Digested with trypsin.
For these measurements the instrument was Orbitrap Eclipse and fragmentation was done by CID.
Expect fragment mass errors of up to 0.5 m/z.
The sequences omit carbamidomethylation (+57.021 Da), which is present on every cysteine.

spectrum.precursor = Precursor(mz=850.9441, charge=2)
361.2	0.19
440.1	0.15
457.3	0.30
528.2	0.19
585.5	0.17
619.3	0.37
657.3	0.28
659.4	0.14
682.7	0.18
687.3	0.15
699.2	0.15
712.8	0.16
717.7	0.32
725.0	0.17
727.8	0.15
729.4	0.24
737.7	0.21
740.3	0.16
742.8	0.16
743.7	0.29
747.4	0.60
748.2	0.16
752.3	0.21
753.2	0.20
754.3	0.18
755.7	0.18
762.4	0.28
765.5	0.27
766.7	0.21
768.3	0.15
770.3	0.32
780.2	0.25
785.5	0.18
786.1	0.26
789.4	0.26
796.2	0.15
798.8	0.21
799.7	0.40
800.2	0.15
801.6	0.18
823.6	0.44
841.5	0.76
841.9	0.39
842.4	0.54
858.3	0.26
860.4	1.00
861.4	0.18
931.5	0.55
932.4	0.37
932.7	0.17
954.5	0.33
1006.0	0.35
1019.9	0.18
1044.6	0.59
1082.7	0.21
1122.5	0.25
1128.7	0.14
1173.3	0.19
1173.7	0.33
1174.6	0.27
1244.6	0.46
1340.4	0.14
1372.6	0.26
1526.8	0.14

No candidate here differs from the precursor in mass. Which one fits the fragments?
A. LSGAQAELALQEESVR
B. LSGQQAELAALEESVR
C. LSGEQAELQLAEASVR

Option A. The b and y ion matches total 19 for A, 6 for B and 3 for C.

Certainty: confident
Matched peaks: 860.4 is y7, 841.5 is b9, 747.4 is y6, 1044.6 is y9, 931.5 is y8, 1244.6 is y11, 841.9 is precursor-H2O^2, 932.4 is y8 M+1, 619.3 is y5, 1173.7 is y10, 954.5 is b10, 770.3 is b8, 457.3 is b5, 657.3 is b7, 1174.6 is y10 M+1, 1372.6 is y12, 729.4 is y6-H2O, 1082.7 is b11, 752.3 is b8-H2O, 528.2 is b6, 361.2 is y3, 861.4 is y7 M+1, 748.2 is y6 M+1, 440.1 is b5-NH3, 1526.8 is b15